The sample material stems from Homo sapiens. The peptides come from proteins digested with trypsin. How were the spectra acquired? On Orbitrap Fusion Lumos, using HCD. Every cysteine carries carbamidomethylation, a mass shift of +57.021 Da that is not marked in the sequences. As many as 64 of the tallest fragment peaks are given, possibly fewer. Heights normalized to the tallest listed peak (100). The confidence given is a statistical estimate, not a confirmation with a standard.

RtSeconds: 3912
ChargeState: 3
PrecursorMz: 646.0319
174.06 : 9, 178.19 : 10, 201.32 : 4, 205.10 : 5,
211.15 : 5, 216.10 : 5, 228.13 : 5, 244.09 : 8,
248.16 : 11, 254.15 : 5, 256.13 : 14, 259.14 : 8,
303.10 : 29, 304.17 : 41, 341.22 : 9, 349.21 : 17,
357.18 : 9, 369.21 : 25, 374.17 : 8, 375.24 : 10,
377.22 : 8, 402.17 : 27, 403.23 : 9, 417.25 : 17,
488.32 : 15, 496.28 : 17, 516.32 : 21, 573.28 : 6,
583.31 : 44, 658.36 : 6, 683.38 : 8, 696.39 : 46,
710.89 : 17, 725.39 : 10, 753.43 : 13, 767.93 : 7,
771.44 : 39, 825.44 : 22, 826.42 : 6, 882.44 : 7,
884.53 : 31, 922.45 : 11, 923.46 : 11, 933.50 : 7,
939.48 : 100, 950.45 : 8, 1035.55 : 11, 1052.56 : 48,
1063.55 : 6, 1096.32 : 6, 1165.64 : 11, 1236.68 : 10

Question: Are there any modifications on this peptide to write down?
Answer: The answer is no.

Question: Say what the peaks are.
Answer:
248.16	y_2
349.21	y_3
496.28	y_4
583.31	y_5
696.39	y_6
825.44	y_7
939.48	y_8
1052.56	y_9
1236.68	y_11
710.89	y_13++
304.17	b_3
403.23	b_4
516.32	b_5
771.44	b_8
884.53	b_9
922.45	y_8-NH3
753.43	b_8-H2O
375.24	a_4
488.32	a_5
205.10	internal GF
211.15	internal LP
216.10	internal NE-CO
228.13	internal IN
244.09	internal NE
256.13	internal PSA
341.22	internal IIN
357.18	internal INE
369.21	internal LPSA
417.25	internal GFVL
923.46	y_8-NH3 13C

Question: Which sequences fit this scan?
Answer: VGFVLPSAIINEISFTTK (0.99)

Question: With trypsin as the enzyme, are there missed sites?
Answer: Zero missed sites.

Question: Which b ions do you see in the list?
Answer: b3, b4, b5, b8 and b9.

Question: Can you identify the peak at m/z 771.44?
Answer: Peak at m/z 771.44, assigned b_8: the first 8 residues (VGFVLPSA), charge 1+.